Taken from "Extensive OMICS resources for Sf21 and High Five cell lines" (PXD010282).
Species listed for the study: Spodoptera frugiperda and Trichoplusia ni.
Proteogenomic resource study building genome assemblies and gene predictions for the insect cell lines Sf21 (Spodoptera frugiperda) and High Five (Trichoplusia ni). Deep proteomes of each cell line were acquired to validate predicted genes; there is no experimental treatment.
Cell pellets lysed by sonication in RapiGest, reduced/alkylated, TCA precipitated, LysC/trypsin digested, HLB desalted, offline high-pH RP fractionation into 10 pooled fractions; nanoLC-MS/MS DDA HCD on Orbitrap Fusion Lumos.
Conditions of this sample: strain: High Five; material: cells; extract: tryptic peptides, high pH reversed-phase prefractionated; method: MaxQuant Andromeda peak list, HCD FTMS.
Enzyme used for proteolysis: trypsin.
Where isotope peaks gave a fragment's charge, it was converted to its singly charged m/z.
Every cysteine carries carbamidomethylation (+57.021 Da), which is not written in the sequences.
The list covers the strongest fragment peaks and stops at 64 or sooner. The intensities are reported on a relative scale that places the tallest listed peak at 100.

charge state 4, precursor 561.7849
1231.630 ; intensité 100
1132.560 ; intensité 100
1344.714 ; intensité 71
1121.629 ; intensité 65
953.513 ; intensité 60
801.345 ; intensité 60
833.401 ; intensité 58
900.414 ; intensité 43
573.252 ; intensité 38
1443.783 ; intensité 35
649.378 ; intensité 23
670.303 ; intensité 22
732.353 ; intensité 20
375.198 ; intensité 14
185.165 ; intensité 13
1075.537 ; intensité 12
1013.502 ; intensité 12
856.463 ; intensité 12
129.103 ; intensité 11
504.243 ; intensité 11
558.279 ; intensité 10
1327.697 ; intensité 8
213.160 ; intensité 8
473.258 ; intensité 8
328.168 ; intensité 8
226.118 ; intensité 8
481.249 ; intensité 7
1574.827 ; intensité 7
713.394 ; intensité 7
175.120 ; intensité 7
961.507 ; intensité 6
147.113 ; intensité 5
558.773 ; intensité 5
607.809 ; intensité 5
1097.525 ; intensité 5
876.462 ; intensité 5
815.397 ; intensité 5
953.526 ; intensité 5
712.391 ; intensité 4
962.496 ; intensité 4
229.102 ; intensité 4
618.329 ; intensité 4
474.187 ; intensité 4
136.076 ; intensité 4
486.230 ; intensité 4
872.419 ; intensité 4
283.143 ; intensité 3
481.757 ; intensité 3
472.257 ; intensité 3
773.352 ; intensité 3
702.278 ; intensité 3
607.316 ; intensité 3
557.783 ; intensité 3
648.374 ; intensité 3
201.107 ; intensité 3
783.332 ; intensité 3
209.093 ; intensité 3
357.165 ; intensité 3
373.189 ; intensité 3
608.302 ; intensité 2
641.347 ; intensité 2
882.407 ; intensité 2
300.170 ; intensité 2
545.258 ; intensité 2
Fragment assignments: {"175.120": "y1", "375.198": "y3", "504.243": "y4", "732.353": "y6", "833.401": "y7", "961.507": "y8", "481.249": "y8++", "1075.537": "y9", "1132.560": "y10", "1231.630": "y11", "1344.714": "y12", "1443.783": "y13", "1574.827": "y14", "474.187": "b4", "573.252": "b5", "670.303": "b6", "801.345": "b7", "900.414": "b8", "1013.502": "b9", "486.230": "y4-H2O", "815.397": "y7-H2O", "557.783": "y10-H2O++", "607.316": "y11-H2O++", "607.809": "y11-NH3++", "1327.697": "y12-NH3", "713.394": "y13-H2O++", "226.118": "b2-H2O", "783.332": "b7-H2O", "882.407": "b8-H2O", "545.258": "a5", "773.352": "a7", "872.419": "a8", "185.165": "internal VL-CO", "201.107": "internal PM-CO", "213.160": "internal VL", "229.102": "internal PM", "300.170": "internal GNK", "328.168": "internal VPM"}
Interpretation: DKDDVPMVLVGNKTDLEAER
Estimated confidence: very high, 98%
Mass error: +0.1 ppm; Matched intensity: 74%; Backbone bonds with an ion: 14 of 19; Protein: small monomeric GTPase (LOC113497012, A0A7E5VVU4); Measured neutral mass: 2243.110 Da